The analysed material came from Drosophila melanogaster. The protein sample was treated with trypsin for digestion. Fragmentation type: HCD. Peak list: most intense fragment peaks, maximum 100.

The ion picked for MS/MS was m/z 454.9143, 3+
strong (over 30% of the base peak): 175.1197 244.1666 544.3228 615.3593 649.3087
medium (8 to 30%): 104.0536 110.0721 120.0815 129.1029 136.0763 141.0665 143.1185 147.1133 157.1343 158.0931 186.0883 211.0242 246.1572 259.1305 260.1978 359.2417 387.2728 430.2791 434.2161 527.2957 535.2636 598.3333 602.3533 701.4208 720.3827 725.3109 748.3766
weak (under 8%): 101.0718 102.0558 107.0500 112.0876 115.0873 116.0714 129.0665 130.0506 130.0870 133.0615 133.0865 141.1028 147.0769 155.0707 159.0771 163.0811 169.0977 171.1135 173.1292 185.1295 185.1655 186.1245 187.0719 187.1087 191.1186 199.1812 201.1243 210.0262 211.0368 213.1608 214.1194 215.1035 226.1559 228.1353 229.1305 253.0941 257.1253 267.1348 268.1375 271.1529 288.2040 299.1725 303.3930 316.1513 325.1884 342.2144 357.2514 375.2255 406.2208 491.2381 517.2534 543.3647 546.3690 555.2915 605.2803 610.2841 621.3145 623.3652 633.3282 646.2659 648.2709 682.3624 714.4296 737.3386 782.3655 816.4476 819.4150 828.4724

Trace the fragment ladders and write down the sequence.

The precursor's neutral mass is 1361.721 Da, given m/z 454.9143 and charge 3+.

y ladder (C-terminus first), start = water + proton (19.018):
y1 175.1197: +156.1019 = R
y2 246.1572: +71.0375 = A
y3 359.2417: +113.0845 = L/I
y4 430.2791: +71.0374 = A
y5 544.3228: +114.0437 = N
y6 615.3593: +71.0365 = A
y7 714.4296: +99.0703 = V
y8 828.4724: +114.0428 = N
How far from the last y ion to MH+? 534.26 = residues not identified by this step

b-ion ladder, read starting at the N-terminus, from a single proton (1.007):
b2 271.1529: +270.1456 = possibly N + R (order not shown)
b3 434.2161: +163.0632 = Y
b4 535.2636: +101.0475 = T
b5 649.3087: +114.0451 = N
b6 748.3766: +99.0679 = V
b7 819.4150: +71.0384 = A

Reading, N- to C-terminus: (270.1456 Da)YTNVANALAR (unresolved stretches are given as masses). I and L are not distinguished.

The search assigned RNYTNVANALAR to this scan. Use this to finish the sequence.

Gap 270.1456 -> RN (270.144)
Total: 1361.716 Da calculated, 1361.721 Da from the precursor.

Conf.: very strong, 99%
Assigned peaks:
175.1197 y1
246.1572 y2
359.2417 y3
430.2791 y4
544.3228 y5
615.3593 y6
714.4296 y7
828.4724 y8
271.1529 b2
434.2161 b3
535.2636 b4
268.1375 b4(2+)
649.3087 b5
748.3766 b6
819.4150 b7
158.0931 y1-17
229.1305 y2-17
342.2144 y3-17
527.2957 y5-17
598.3333 y6-17
517.2534 b4-18
259.1305 b4-18(2+)
316.1513 b5-18(2+)
406.2208 a3
621.3145 a5
720.3827 a6
143.1185 internal VA-28
157.1343 internal AL-28
171.1135 internal VA
185.1295 internal AL
186.0883 internal AN
186.1245 internal NV-28
214.1194 internal NV
257.1253 internal ANA
299.1725 internal NAL
112.0876 imm(R-17)
136.0763 imm(Y)